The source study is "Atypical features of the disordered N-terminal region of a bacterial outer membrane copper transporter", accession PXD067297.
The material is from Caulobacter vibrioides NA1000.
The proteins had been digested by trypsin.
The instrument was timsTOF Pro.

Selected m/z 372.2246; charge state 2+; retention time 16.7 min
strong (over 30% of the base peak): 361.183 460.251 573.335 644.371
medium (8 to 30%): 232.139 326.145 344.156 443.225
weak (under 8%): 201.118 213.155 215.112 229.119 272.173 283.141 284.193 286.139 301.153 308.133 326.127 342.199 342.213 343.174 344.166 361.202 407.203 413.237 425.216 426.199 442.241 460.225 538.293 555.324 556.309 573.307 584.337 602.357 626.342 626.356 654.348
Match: VAIVEGR (99%)
Chemical formula: C32H58N10O10
Theoretical neutral mass: 742.4337 Da
Error: +1.2 ppm
Share of listed intensity explained: 88%
Bonds covered: 5 of 6
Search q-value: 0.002
Species: Caulobacter vibrioides
Order taken from the database: G6-R7
Ion assignments: y2 (232.139); y3 (361.183); y4 (460.251); y5 (573.335); y6 (644.371); b3 (284.193); y2-NH3 (215.112); y3-H2O (343.174); y3-NH3 (344.156); y4-H2O (442.241); y4-NH3 (443.225); y5-H2O (555.324); y5-NH3 (556.309); y6-H2O (626.356); VE internal (229.119); VEG internal (286.139); IVE internal (342.199); AIVE internal (413.237)